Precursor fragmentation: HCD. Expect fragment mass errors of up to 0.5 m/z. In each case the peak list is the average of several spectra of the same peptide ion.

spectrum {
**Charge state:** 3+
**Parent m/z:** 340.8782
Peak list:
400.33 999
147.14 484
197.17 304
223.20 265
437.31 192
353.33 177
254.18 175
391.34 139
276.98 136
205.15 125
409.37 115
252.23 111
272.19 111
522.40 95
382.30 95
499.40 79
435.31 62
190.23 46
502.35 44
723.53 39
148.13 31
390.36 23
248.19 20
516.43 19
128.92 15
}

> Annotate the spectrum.
y1 +K 147.14
y4 +PVG 400.33
y5 +V 499.40
y7 +HS 723.53
b4 435.31
b5 +S 522.40
b8 2+ +VPV 409.37
y4-H2O 382.30
y7-H2O 2+ 353.33

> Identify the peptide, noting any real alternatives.
ALLHSVPVGK
Confidence: confident, 99%

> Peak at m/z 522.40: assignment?
You are looking at b5 at m/z 522.40, which corresponds to the first 5 residues (ALLHS), charge 1+.

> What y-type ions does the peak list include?
y1, y4, y5 and y7.

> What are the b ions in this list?
b4, b5 and b8.

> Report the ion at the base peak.
You are looking at y4 at m/z 400.33, which corresponds to the last 4 residues (PVGK), charge 1+.